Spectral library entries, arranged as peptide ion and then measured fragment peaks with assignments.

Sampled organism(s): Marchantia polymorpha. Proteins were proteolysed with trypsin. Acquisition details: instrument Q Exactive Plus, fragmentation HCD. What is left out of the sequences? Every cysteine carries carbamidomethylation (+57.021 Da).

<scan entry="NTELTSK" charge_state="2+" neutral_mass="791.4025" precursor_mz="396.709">
<mzs>102.055 104.071 129.066 129.102 130.086 143.081 147.113 171.076 173.128 188.103 199.072 203.103 213.087 215.138 216.098 216.133 231.097 234.145 241.082 243.133 267.061 300.118 326.172 327.129 335.192 335.674 344.679 354.167 357.669 365.192 379.193 379.684 387.703 388.196 430.265 448.276 559.308 577.319 678.368 688.350</mzs>
<intensities>116 116 178 591 329 354 500 443 118 616 97 108 196 98 335 203 125 819 185 83 326 83 89 97 999 161 180 137 235 577 99 115 275 364 144 980 350 733 308 425</intensities>
<ion>"imm. E" "" "" "y1-H2O" "y1-NH3" "" "y1" "" "" "a2" "b2-NH3" "internal TE-CO" "internal TE-H2O" "internal LT" "b2" "y2-H2O" "internal TE" "y2" "" "internal EL" "" "" "" "b3-H2O" "y3" "" "" "" "" "" "" "" "p-H2O++" "p-NH3++" "y4-H2O" "y4" "y5-H2O" "y5" "y6" ""</ion>
</scan>
Est. probability: 99%

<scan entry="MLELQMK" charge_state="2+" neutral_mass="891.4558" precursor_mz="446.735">
<mzs>101.071 104.053 120.081 129.102 130.065 147.112 149.044 159.091 167.055 172.115 175.119 197.128 215.138 217.136 225.123 242.149 243.133 245.131 274.117 278.152 353.181 359.028 360.028 361.024 371.192 388.199 389.183 397.195 406.210 416.296 430.087 431.085 519.293 614.364 630.326 639.271 648.336 729.383 761.419 793.382</mzs>
<intensities>90 562 111 116 62 92 60 141 150 335 79 282 120 999 94 80 130 175 117 170 93 262 693 417 138 89 99 129 84 55 61 58 197 54 109 65 631 118 394 60</intensities>
<ion>"imm. Q" "imm. M" "" "y1-H2O" "" "y1" "" "" "" "" "" "" "internal LE-CO" "a2" "internal LE-H2O" "internal LQ" "internal LE" "b2" "" "y2" "internal ELQ-H2O" "" "" "" "internal ELQ" "y3-H2O" "y3-NH3" "" "y3" "" "" "" "y4" "" "y5-H2O" "" "y5" "" "y6" ""</ion>
</scan>
Est. probability: 99%

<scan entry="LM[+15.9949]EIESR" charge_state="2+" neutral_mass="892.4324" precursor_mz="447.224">
<mzs>129.102 136.076 147.112 149.023 158.092 167.055 169.052 169.133 173.128 175.119 180.102 197.128 231.112 244.100 261.126 262.150 277.084 288.202 326.169 343.016 356.157 358.682 359.027 361.026 372.673 373.180 390.169 390.681 391.193 403.228 406.216 415.224 431.087 504.277 615.308 633.320 643.304 716.358 744.346 780.354</mzs>
<intensities>35 26 34 42 27 69 29 90 39 91 999 186 24 113 126 297 49 29 32 31 24 187 96 473 68 38 90 104 200 56 25 348 47 272 131 909 28 223 31 232</intensities>
<ion>"" "" "" "" "y1-NH3" "" "" "" "" "y1" "" "b2-CH4SO" "" "" "b2" "y2" "internal M[+15.9949]E" "" "b3-CH4SO" "" "" "y6-CH4SO++" "" "" "" "y3-H2O" "b3" "y6++" "y3" "" "" "p-CH4SO++" "" "y4" "y5-H2O" "y5" "" "y6-CH4SO" "" "y6"</ion>
</scan>
Est. probability: 99%

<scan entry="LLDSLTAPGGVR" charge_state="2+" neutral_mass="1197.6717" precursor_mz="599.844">
<mzs>102.055 120.081 129.102 130.086 136.075 147.112 171.112 175.118 183.149 199.180 226.118 226.154 227.175 242.149 244.165 298.138 316.149 342.201 407.229 411.223 429.234 468.256 485.282 517.316 525.765 556.319 622.299 630.268 657.366 742.339 743.353 770.450 792.346 825.414 843.388 857.481 954.495 972.508 1084.491 1085.604</mzs>
<intensities>58 152 208 53 144 115 59 111 64 802 55 67 339 76 428 106 114 164 90 132 139 77 546 56 116 393 62 57 999 86 176 229 59 65 87 348 104 919 67 65</intensities>
<ion>"" "" "" "" "" "" "" "y1" "" "a2" "internal APG" "" "b2" "" "" "internal LDS-H2O" "internal LDS" "b3" "" "b4-H2O" "b4" "y5-NH3" "y5" "" "" "y6" "" "" "y7" "" "" "y8" "" "" "" "y9" "y10-H2O" "y10" "" ""</ion>
</scan>
Est. probability: 99%